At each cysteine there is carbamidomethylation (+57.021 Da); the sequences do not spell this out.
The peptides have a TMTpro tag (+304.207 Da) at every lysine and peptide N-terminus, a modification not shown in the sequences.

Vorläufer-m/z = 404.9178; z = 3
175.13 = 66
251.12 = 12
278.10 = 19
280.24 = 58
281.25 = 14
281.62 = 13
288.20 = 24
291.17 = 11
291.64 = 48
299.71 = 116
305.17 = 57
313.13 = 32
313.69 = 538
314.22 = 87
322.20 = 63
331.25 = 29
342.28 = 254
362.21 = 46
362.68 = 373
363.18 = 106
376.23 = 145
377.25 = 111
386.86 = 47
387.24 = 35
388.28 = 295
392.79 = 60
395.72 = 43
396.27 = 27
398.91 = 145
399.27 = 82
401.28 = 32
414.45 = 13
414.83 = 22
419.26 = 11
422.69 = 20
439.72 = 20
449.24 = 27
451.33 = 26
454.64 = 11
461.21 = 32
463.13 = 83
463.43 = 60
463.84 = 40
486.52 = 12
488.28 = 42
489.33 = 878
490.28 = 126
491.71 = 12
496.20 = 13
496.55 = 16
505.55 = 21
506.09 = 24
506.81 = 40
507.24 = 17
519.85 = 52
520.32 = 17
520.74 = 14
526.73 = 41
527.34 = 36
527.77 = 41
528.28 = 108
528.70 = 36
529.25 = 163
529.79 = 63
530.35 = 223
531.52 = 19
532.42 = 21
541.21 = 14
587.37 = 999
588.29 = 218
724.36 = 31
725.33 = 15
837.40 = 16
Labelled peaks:
175.13 → y1
288.20 → y2
313.69 → b3++
342.28 → b4++
362.68 → y6++
376.23 → b1
398.91 → precursor-H2O+++
401.28 → y3
463.13 → b6++
489.33 → b2
490.28 → b2 isotope
519.85 → b7++
530.35 → y4
531.52 → y4 isotope
587.37 → y5
588.29 → y5 isotope
724.36 → y6
725.33 → y6 isotope
Possible identities:
- ALHGELLR, probability 0.99
Modified residues: only the fixed ones
Formula: C48[13C]7H94N14[15N]2O14
Mass error: +0.4 ppm
Intensity explained: 63%
Cleavages seen: 7 of 7
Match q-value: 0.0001
Protein's organism: Streptomyces formicae
Precursor neutral mass: 1211.732 Da
Order not fixed by the main ion series: none

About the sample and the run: Organism: Streptomyces formicae. Recorded for this sample: material: whole-cell biomass; medium: SFM agar; time: 5 days growth. The digesting enzyme was trypsin. Spectra were recorded on Orbitrap Eclipse using CID fragmentation. The fragment scans are low resolution (about ±0.5 m/z).